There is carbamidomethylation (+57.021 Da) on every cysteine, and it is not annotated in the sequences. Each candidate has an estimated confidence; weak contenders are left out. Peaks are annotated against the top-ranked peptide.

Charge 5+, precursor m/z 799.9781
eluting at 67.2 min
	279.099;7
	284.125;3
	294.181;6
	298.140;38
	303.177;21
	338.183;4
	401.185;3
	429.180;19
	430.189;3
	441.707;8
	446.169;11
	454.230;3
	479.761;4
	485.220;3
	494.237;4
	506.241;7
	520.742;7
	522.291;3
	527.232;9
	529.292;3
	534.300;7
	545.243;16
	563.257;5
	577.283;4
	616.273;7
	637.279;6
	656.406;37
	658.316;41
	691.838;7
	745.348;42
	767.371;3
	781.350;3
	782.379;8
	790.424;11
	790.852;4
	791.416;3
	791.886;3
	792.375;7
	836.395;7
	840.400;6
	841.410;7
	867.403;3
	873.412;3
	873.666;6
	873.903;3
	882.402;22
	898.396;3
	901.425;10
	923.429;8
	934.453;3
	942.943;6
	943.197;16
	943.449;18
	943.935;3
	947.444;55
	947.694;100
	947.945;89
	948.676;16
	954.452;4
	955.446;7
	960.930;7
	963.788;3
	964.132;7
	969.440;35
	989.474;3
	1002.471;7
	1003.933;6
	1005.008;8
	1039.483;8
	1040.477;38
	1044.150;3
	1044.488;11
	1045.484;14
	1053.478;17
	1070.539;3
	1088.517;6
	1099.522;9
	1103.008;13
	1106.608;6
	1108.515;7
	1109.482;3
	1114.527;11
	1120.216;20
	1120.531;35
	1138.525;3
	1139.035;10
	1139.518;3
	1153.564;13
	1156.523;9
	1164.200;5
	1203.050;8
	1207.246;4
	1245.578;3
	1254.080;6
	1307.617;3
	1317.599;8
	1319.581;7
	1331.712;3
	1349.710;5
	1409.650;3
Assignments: y2 +QR (303.177) | y5 +PEE (658.316) | y6 +S (745.348) | y7 +H (882.402) | y7(2+) (441.707) | y8 +S (969.440) | y8(2+) (485.220) | y9 +A (1040.477) | y9(2+) (520.742) | y10 +L (1153.564) | y10(2+) (577.283) | y12(2+) +TQ (691.838) | y14(2+) +AE (791.886) | y15(2+) +V (841.410) | y17(2+) +SV (934.453) | y23(3+) (867.403) | y26(3+) +STT (963.788) | y30(3+) (1120.216) | b5 (506.241) | b6 +M (637.279) | b10-NH3(2+) (545.243) | int(PAE) (298.140) | int(PAEM) (429.180)
Proposed sequence: AHPAEMPKEDSTTFANREDSVVAETQLASHSPEEQR at M+1 (70%); AHPAEMPKEDSTTFAN(deam)REDSVVAETQLASHSPEEQR (20%)

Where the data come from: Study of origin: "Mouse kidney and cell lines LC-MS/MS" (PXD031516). The origin of the sample is Mus musculus. Conditions of this sample: genotype: wild type. Digested with trypsin. Fragmentation was done with HCD.